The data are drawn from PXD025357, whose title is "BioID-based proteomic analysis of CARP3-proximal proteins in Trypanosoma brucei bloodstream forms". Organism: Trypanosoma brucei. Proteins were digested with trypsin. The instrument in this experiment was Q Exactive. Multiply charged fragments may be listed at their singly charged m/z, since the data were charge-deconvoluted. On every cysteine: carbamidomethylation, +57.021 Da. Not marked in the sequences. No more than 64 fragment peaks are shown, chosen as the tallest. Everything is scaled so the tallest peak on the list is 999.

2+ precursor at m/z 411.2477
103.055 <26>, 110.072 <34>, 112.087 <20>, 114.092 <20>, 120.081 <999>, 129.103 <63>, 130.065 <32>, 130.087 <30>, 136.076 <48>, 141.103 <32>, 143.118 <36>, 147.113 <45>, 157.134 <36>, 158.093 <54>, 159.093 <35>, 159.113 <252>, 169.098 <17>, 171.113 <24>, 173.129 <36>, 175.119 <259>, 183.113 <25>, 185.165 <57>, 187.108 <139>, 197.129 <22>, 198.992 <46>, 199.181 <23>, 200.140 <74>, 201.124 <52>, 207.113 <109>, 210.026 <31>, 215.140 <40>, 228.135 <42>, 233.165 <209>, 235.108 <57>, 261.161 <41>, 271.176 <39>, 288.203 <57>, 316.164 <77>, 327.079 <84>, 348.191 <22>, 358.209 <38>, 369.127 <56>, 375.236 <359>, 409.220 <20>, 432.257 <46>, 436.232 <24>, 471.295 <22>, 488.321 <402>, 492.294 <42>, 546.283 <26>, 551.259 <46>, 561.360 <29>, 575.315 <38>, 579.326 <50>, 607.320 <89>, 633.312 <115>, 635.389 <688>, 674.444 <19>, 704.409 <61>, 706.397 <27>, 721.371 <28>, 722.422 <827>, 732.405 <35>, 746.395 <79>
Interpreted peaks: 112.087 imm(R-17), 120.081 imm(F), 158.093 y1-17, 159.113 a2, 169.098 b2-18, 173.129 internal LS-28, 175.119 y1, 183.113 internal LS-18, 187.108 b2, 201.124 internal LS, 207.113 internal SF-28, 233.165 internal FL-28, 235.108 internal SF, 261.161 internal FL, 271.176 y2-17, 288.203 y2, 316.164 b3-18, 348.191 internal SFL, 358.209 y3-17, 375.236 y3, 471.295 y4-17, 488.321 y4, 635.389 y5, 704.409 y6-18, 722.422 y6
Putative peptide: VSFLSLR, probability 0.99
Formula: C38H64N10O10 | Share of listed intensity explained: 75% | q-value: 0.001 | Protein match: Dynein heavy chain, putative (Tb11.02.0760, Q386I6) | Position in protein: 4479-4485